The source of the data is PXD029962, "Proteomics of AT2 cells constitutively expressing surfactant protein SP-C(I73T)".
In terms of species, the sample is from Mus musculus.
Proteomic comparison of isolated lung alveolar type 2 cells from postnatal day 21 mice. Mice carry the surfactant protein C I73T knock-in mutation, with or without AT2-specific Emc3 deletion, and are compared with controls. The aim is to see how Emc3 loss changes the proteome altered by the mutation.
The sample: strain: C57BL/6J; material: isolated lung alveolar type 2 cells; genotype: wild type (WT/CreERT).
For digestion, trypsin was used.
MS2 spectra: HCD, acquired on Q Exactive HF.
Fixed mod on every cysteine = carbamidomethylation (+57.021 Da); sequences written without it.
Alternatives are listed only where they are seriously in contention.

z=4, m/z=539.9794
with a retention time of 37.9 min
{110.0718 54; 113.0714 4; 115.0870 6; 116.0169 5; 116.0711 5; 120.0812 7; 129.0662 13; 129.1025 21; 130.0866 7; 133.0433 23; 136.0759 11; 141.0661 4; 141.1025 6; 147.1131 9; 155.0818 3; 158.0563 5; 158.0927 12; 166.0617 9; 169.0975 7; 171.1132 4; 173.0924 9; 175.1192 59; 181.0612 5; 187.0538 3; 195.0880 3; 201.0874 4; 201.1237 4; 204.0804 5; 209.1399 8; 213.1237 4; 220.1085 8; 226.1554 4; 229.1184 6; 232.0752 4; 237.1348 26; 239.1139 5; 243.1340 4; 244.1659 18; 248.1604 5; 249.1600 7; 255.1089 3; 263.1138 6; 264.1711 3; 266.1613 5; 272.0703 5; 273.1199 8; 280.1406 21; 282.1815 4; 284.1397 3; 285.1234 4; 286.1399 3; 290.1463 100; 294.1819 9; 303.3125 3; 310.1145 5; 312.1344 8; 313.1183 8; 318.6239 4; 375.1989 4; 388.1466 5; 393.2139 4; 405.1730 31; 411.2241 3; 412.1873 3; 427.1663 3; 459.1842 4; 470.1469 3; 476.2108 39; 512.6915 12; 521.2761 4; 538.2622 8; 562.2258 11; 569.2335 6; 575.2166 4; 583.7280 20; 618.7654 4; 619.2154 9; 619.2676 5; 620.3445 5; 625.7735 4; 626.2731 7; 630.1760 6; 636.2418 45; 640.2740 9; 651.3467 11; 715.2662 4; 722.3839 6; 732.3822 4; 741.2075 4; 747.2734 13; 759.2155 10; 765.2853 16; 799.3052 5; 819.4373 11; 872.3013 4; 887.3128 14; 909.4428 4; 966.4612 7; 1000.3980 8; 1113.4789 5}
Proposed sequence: (+43.01)-VHKECCHGDLLECADDR (0.85) or anything else (0.15)
PTMs: carbamylation on the N-terminus
Molecular formula: C84H133N29O32S3
Theoretical neutral mass: 2155.8834 Da
Error: +2.4 ppm
Backbone bonds with an ion: 9 of 16
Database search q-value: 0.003
Measured neutral mass: 2155.888 Da
Ion assignments: 290.15 (y2), 175.12 (y1), 110.07 (imm(H)), 636.24 (y5), 476.21 (y4), 405.17 (y3), 133.04 (imm(C(cam))), 280.14 (b2), 583.73 (b9^2+), 765.29 (y6), 747.27 (y6-18), 158.09 (y1-17), 619.22 (y5-17), 640.27 (b10^2+), 273.12 (y2-17), 115.09 (a1), 229.12 (int(DL)), 310.11 (y5-17^2+), 204.08 (int(CA-28)), 388.15 (y3-17), 266.16 (int(HK)), 459.18 (y4-17), 575.22 (b9-17^2+), 201.12 (int(DL-28)), 243.13 (int(LE)), 318.62 (y5^2+), 232.08 (int(CA)), 286.14 (int(GDL)), 470.15 (int(CHGD)), 195.09 (int(HG))